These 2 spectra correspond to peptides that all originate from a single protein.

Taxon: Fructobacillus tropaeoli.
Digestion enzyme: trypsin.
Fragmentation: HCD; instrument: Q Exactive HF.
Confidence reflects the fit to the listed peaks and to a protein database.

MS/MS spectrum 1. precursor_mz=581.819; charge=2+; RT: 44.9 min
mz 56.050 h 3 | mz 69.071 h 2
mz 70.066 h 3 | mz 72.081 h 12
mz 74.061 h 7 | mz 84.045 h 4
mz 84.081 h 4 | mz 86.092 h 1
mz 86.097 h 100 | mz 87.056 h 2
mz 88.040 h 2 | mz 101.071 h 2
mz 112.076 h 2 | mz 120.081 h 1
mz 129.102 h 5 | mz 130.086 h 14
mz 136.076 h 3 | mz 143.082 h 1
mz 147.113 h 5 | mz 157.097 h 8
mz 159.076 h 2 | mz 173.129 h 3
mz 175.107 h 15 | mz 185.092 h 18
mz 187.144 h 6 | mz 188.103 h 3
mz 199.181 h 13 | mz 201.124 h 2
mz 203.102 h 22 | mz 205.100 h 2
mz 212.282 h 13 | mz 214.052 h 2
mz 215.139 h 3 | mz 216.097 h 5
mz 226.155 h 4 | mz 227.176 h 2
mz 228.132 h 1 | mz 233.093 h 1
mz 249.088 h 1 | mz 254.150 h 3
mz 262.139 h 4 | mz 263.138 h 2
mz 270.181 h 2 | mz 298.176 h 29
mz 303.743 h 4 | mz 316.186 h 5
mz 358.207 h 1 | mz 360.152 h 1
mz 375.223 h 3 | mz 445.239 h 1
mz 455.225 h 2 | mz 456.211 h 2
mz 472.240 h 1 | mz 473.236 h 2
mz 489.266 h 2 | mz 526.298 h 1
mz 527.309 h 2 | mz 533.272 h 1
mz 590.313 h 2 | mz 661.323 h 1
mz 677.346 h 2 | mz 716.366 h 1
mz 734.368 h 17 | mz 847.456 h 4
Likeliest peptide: TTIIGSTNLDK
Estimated confidence: very strong, 99%
Fragment ions: 147.113 -> y1; 262.139 -> y2; 375.223 -> y3; 489.266 -> y4; 590.313 -> y5; 677.346 -> y6; 734.368 -> y7; 847.456 -> y8; 203.102 -> b2; 316.186 -> b3; 129.102 -> y1-H2O; 130.086 -> y1-NH3; 472.240 -> y4-NH3; 185.092 -> b2-H2O; 298.176 -> b3-H2O; 74.061 -> a1; 175.107 -> a2; 187.144 -> int(TI-CO); 188.103 -> int(TN-CO); 199.181 -> int(II-CO); 215.139 -> int(TI); 216.097 -> int(TN); 227.176 -> int(II); 228.132 -> int(NL); 360.152 -> int(GSTN); 84.081 -> K-NH3 immonium; 86.097 -> L/I immonium; 87.056 -> N immonium; 88.040 -> D immonium

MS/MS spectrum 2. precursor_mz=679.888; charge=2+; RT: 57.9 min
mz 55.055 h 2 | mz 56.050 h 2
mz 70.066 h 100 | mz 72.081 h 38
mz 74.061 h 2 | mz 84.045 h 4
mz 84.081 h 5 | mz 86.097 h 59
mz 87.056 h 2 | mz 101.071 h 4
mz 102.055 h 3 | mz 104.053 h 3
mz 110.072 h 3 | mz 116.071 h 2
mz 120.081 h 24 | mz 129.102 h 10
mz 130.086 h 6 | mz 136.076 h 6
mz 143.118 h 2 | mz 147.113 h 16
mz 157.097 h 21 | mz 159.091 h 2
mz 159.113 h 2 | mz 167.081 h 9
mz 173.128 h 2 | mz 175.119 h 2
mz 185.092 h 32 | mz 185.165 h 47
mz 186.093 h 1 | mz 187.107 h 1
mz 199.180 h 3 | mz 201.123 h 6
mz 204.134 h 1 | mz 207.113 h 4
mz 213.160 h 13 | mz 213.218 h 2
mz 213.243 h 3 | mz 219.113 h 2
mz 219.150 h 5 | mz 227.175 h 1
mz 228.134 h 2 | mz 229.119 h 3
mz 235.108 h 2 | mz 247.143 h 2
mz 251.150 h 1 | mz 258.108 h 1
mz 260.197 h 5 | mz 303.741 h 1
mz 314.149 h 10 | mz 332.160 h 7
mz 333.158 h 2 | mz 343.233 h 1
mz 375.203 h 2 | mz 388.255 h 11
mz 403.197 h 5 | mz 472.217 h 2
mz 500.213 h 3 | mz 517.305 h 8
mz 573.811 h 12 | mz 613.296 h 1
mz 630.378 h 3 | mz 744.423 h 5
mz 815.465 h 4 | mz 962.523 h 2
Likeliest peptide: LVPSFANIEGAIK
Estimated confidence: very strong, 99%
Fragment ions: 147.113 -> y1; 260.197 -> y2; 388.255 -> y4; 630.378 -> y6; 744.423 -> y7; 815.465 -> y8; 962.523 -> y9; 573.811 -> y11^2+; 213.160 -> b2; 129.102 -> y1-H2O; 130.086 -> y1-NH3; 185.165 -> a2; 157.097 -> int(PS-CO); 167.081 -> int(PS-H2O); 185.092 -> int(PS); 207.113 -> int(SF-CO); 219.113 -> int(FA); 228.134 -> int(NI); 235.108 -> int(SF); 258.108 -> int(EGA); 314.149 -> int(PSF-H2O); 332.160 -> int(PSF); 333.158 -> int(FAN); 403.197 -> int(PSFA); 70.066 -> P immonium; 72.081 -> V immonium; 84.045 -> E-H2O immonium; 84.081 -> K-NH3 immonium; 86.097 -> L/I immonium; 87.056 -> N immonium; 102.055 -> E immonium; 120.081 -> F immonium; 186.093 -> int(PS) isotope

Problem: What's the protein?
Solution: Ribokinase (rbsK, A0A3F3H2J9).

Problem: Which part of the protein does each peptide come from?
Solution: TTIIGSTNLDK (5-15), LVPSFANIEGAIK (266-278).

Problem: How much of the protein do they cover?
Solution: 8%, that is 24 of 311 residues.